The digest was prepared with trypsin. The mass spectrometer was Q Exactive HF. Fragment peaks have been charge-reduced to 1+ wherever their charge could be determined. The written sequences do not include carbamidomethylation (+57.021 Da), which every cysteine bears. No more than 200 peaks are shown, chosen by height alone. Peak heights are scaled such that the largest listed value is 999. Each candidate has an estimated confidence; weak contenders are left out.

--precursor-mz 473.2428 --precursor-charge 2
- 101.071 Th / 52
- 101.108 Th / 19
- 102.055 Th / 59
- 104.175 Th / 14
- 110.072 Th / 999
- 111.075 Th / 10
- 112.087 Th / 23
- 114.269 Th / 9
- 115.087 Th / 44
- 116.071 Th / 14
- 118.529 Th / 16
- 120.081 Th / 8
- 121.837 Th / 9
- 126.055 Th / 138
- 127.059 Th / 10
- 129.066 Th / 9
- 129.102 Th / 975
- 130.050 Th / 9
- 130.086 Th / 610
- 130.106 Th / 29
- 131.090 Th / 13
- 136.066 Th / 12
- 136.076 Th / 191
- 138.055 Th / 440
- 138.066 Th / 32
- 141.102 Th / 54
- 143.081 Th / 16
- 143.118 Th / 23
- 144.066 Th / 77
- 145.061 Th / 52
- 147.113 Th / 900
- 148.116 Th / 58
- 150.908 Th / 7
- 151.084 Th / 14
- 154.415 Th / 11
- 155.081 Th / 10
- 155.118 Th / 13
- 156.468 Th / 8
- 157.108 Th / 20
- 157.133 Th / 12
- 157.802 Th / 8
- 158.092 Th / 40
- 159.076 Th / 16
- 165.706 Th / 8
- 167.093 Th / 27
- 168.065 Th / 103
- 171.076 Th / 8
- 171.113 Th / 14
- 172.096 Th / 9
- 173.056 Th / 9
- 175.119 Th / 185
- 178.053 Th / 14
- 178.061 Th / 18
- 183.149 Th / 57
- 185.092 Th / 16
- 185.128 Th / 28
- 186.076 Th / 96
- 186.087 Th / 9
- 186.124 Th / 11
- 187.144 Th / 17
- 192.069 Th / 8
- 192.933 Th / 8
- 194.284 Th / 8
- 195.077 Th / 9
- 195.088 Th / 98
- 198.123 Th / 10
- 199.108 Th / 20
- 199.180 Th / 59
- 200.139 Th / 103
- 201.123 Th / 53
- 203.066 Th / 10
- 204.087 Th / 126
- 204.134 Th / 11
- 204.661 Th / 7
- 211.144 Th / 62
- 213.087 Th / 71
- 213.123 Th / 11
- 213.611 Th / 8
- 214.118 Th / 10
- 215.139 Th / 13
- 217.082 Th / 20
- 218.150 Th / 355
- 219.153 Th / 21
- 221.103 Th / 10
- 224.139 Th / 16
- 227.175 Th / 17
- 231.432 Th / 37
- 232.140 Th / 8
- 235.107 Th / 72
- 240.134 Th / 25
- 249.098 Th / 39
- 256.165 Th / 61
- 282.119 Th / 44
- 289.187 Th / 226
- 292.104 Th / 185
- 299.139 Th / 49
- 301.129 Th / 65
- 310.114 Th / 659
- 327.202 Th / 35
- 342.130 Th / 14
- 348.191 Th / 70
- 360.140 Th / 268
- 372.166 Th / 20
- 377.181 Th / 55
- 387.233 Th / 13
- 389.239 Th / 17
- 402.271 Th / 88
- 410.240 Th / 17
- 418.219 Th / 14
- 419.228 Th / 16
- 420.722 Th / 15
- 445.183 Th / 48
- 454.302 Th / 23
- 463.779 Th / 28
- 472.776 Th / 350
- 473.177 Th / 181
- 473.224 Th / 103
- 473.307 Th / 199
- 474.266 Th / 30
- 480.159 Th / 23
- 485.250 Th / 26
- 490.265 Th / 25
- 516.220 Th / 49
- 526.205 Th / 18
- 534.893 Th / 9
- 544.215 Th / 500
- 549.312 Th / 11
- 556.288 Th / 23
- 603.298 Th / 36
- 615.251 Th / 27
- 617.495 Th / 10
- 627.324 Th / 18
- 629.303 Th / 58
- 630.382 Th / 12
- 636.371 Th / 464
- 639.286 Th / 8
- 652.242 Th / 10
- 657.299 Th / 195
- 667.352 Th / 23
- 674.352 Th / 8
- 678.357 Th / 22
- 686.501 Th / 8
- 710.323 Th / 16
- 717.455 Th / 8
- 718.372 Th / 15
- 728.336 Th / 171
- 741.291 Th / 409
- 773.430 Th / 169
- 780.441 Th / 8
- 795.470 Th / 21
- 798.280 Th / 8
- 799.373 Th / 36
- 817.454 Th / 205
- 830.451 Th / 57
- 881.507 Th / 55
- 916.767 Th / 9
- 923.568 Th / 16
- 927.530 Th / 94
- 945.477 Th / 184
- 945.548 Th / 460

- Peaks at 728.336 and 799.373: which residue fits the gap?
  They sit 71.037 apart, and that matches alanine (A) (residue mass 71.037).

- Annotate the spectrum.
  147.113 y1 | 218.150 y2 | 289.187 y3 | 402.271 y4 | 636.371 y6 | 773.430 y7 | 830.451 y8 | 173.056 b2 | 310.114 b3 | 544.215 b5 | 657.299 b6 | 728.336 b7 | 799.373 b8 | 129.102 y1-H2O | 130.086 y1-NH3 | 200.139 y2-H2O | 201.123 y2-NH3 | 292.104 b3-H2O | 526.205 b5-H2O | 639.286 b6-H2O | 710.323 b7-H2O | 145.061 a2 | 282.119 a3 | 516.220 a5 | 629.303 a6 | 945.477 prec | 115.087 int AA-CO | 143.081 int AA | 157.133 int AI-CO | 167.093 int GH-CO | 185.128 int AI | 195.088 int GH | 235.107 int YA | 256.165 int AIA | 301.129 int HY | 327.202 int AIAA | 348.191 int YAI | 372.166 int HYA | 419.228 int YAIA | 485.250 int HYAI | 101.108 imm. K | 110.072 imm. H | 136.076 imm. Y | 111.075 imm. H M+1 | 130.106 y1-H2O M+1 | 131.090 y1-NH3 M+1 | 148.116 y1 M+1 | 219.153 y2 M+1

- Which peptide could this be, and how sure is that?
  DGHYAIAAK
ID confidence: firm

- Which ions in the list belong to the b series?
  b2, b3, b5, b6, b7 and b8.

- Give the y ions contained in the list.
  y1, y2, y3, y4, y6, y7 and y8.